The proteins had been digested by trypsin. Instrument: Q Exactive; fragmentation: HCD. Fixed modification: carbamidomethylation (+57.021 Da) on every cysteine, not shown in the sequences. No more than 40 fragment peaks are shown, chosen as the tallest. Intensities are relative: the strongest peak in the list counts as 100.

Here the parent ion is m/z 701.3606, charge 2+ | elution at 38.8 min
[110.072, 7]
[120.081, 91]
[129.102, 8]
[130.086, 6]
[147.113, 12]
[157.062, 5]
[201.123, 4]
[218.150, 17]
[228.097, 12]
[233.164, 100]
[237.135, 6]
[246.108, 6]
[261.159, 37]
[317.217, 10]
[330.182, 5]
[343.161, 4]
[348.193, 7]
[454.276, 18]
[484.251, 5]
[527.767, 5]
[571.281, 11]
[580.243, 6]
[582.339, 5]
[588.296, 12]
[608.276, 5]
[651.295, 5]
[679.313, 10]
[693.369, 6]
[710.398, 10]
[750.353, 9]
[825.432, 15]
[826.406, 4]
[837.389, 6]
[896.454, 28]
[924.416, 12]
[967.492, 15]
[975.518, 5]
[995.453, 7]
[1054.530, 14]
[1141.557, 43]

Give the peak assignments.
y1+ +K: 147.113
y2+ +A: 218.150
y3+ +V: 317.217
y4+ +H: 454.276
y5+ +Q: 582.339
y6+ +Q: 710.398
y8+ +AD: 896.454
y9+ +A: 967.492
y9++: 484.251
y10+ +S: 1054.530
y10++: 527.767
y11+ +S: 1141.557
y11++: 571.281
b2+ +FL: 261.159
b3+ +S: 348.193
y1-H2O+: 129.102
y1-NH3+: 130.086
y2-NH3+: 201.123
y6-NH3+: 693.369
b3-H2O+: 330.182
a2+: 233.164
SSA-H2O internal: 228.097
HV internal: 237.135
SSA internal: 246.108
Imm-H: 110.072
Imm-F: 120.081

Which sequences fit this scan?
FLSSAADQQHVAK [99%]